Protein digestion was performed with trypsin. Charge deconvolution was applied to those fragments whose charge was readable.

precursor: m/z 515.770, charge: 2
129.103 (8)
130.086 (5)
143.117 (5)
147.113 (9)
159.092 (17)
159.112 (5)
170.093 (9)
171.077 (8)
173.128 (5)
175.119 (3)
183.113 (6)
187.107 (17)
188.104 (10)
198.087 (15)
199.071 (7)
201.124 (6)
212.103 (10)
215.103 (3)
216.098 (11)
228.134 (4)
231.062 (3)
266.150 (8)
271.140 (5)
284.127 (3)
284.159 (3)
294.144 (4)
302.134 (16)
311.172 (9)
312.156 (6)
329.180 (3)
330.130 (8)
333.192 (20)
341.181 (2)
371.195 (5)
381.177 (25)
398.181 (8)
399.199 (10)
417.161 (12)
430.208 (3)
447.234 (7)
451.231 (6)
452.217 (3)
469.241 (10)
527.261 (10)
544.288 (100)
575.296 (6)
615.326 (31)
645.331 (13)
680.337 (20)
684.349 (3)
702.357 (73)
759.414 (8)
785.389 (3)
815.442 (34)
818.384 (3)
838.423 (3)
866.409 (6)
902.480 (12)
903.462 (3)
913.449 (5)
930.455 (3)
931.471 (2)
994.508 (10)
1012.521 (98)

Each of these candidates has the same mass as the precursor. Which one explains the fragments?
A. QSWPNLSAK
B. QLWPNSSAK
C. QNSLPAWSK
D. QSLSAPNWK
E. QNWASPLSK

Answer: D

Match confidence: 0.99
Peak assignments: y1-18 at 129.103, y1-17 at 130.086, y1 at 147.113, imm(W) at 159.092, int SL-28 at 173.128, int SL-18 at 183.113, a2 at 188.104, b2-18 at 198.087, b2-17 at 199.071, int SL at 201.124, int PN at 212.103, b2 at 216.098, b3-18 at 311.172, b3-17 at 312.156, b3 at 329.180, y2 at 333.192, int PNW at 398.181, y3-17 at 430.208, y3 at 447.234, b5-18 at 469.241, y4-17 at 527.261, y4 at 544.288, y5 at 615.326, b7-18 at 680.337, y6-18 at 684.349, y6 at 702.357, y7 at 815.442, b8-18 at 866.409, y8 at 902.480